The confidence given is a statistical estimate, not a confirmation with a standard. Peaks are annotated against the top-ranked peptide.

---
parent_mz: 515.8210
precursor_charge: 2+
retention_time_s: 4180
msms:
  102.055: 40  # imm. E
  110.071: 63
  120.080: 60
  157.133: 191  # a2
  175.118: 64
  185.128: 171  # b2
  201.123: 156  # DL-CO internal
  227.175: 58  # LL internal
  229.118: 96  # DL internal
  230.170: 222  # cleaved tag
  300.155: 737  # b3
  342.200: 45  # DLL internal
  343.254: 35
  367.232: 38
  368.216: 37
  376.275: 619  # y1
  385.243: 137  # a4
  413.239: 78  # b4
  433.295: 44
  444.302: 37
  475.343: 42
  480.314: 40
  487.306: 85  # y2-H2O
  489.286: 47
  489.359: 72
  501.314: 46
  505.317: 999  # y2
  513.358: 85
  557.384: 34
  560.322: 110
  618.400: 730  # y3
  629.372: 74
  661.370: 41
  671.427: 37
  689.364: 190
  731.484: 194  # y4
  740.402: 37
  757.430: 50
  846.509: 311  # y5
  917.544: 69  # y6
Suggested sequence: LADLLEK[+229.1629] (confidence 98%)
Modifications: a TMT 6/10/11-plex tag on K7
Chemical formula: C44[13C]4H84N9[15N]O14
Calculated monoisotopic mass: 1029.6273 Da
Error: +0.1 ppm
Bond coverage: 6 of 6
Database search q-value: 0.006

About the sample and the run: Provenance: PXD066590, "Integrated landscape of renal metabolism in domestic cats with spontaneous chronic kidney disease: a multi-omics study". The sample was taken from Felis catus. Sample details: material: kidney cortex. Digestion was done with trypsin. Instrument | Orbitrap Fusion Lumos.